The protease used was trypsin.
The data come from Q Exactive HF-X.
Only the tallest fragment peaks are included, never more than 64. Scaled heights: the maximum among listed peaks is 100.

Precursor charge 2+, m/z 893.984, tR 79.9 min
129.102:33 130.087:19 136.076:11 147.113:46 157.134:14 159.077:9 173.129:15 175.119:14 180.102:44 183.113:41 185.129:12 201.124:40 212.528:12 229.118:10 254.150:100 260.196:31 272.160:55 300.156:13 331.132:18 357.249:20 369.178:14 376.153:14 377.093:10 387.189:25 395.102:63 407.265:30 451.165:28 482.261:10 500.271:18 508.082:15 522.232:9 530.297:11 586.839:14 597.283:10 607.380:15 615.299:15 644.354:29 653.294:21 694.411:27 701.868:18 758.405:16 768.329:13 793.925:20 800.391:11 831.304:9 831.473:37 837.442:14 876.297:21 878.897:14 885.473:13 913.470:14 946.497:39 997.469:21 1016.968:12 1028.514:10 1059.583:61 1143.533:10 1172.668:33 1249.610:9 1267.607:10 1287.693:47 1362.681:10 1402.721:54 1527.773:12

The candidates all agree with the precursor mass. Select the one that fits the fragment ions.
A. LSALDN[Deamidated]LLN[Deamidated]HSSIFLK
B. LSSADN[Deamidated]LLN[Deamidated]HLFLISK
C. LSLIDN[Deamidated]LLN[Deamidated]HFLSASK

A.

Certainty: firm, 99%
Peak identities:
ion	m/z
y(1)	147.113
y(2)	260.196
y(3)	407.265
y(5)	607.380
y(6)	694.411
y(7)	831.473
y(8)	946.497
y(9)	1059.583
y(9)^2+	530.297
y(10)	1172.668
y(10)^2+	586.839
y(11)	1287.693
y(11)^2+	644.354
y(12)	1402.721
y(12)^2+	701.868
y(13)^2+	758.405
y(14)^2+	793.925
y(15)^2+	837.442
b(2)	201.124
b(3)	272.160
b(5)	500.271
b(6)	615.299
b(12)	1267.607
b(14)	1527.773
y(1)-18	129.102
y(1)-17	130.087
b(2)-18	183.113
b(3)-18	254.150
b(5)-18	482.261
b(6)-18	597.283
b(12)-18	1249.610
b(13)-18	1362.681
a(2)	173.129
parent-17^2+	885.473
internal-AL-28	157.134
internal-SA	159.077
internal-AL	185.129
internal-LD	229.118
internal-ALD	300.156
internal-SALD	387.189